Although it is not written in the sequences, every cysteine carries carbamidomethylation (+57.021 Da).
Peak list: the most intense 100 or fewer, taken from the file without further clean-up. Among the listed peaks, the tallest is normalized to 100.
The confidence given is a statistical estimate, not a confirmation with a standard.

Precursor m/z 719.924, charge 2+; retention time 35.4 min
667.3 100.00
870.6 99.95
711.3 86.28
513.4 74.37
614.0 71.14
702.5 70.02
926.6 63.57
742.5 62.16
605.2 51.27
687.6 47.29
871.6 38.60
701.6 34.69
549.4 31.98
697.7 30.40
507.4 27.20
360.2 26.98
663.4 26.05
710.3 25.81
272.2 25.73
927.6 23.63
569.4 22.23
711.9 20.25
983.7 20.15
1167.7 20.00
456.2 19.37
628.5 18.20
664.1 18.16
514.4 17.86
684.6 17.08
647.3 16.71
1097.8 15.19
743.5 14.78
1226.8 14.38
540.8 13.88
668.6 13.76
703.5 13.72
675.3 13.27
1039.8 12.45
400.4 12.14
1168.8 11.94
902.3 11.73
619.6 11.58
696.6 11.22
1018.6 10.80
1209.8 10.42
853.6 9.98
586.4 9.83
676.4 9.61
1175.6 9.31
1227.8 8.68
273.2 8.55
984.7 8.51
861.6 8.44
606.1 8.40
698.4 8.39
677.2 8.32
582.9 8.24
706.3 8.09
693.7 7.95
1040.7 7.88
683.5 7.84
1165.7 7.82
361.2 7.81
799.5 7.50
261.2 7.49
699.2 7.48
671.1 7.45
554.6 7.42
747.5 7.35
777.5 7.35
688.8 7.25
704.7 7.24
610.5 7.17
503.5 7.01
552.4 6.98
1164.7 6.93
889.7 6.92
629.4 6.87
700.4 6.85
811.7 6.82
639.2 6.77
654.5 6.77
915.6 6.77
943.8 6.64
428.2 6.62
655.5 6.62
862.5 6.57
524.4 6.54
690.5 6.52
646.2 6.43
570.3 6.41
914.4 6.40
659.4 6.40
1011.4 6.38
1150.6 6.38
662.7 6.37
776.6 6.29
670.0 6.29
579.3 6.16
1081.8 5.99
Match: LVENIKNDLKPR 80% or LVENIKNDIKPR 15%
The I/L forms fit the peaks equally well.
Observed mass: 1437.833 Da
Fragment ions under the best match: 272.2 -> y2 | 400.4 -> y3 | 428.2 -> a4 | 456.2 -> b4 | 513.4 -> y4 | 514.4 -> y4 isotope | 549.4 -> y9^2 | 552.4 -> b5-NH3 | 569.4 -> b5 | 570.3 -> b5 isotope | 610.5 -> y5-H2O | 614.0 -> y10^2 | 628.5 -> y5 | 629.4 -> y5 isotope | 663.4 -> y11^2 | 711.3 -> prec-H2O^2 | 742.5 -> y6 | 743.5 -> y6 isotope | 870.6 -> y7 | 871.6 -> y7 isotope | 926.6 -> b8 | 927.6 -> b8 isotope | 983.7 -> y8 | 984.7 -> y8 isotope | 1039.8 -> b9 | 1040.7 -> b9 isotope | 1097.8 -> y9 | 1150.6 -> b10-NH3 | 1167.7 -> b10 | 1168.8 -> b10 isotope | 1226.8 -> y10 | 1227.8 -> y10 isotope

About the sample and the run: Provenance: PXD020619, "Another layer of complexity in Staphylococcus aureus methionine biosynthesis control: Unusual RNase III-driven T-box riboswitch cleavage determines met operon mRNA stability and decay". The specimen is from Staphylococcus aureus subsp. aureus str. Newman. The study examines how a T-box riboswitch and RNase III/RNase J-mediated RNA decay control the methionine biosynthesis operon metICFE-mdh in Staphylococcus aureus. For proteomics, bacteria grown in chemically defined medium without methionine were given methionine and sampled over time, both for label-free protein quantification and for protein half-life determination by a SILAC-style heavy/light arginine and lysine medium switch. Sample details: strain: Newman; material: cells; medium: chemically defined medium without methionine; treatment: methionine addition after methionine deprivation; dose: 10 mM methionine; time: 240 min after methionine addition; method: Orbitrap Elite, label-free. Digestion: trypsin. The fragments were produced by CID. MS2 resolution: low (0.5 m/z tolerance).